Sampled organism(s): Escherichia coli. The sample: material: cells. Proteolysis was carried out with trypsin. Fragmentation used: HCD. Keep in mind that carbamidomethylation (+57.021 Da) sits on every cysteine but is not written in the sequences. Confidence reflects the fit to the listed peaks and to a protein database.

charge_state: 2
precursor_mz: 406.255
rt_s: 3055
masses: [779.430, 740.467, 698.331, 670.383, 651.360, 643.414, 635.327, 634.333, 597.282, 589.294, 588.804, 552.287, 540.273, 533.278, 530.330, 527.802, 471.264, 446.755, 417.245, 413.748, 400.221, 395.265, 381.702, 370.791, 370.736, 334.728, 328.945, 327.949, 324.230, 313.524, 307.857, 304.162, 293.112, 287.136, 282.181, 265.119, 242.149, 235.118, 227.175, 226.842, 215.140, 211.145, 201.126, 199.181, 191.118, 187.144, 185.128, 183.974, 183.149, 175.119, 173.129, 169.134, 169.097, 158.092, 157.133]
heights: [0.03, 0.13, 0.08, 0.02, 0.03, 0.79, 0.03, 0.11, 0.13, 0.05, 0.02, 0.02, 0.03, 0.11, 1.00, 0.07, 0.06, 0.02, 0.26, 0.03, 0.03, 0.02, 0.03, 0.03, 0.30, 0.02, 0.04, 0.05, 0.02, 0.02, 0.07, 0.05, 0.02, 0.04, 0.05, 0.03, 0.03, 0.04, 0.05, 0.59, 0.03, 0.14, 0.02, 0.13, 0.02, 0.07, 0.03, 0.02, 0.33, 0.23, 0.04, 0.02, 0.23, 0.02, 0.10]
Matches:
1. APIILER - 99%
Mods: none | Elemental formula: C37H66N10O10 | Monoisotopic mass: 810.4963 Da | Explained intensity: 64% | Bond coverage: 6 of 6 | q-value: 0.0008 | Precursor neutral mass: 810.495 Da | Stretches of unproven order: none
What each peak is: 158.092: y(1)-NH3, 169.097: b(2), 175.119: y(1), 183.149: int. PI-CO, 199.181: int. II-CO, 211.145: int. PI, 227.175: int. II, 282.181: b(3), 287.136: y(2)-NH3, 304.162: y(2), 324.230: int. PII, 370.736: y(6)^2, 395.265: b(4), 400.221: y(3)-NH3, 417.245: y(3), 530.330: y(4), 643.414: y(5), 740.467: y(6)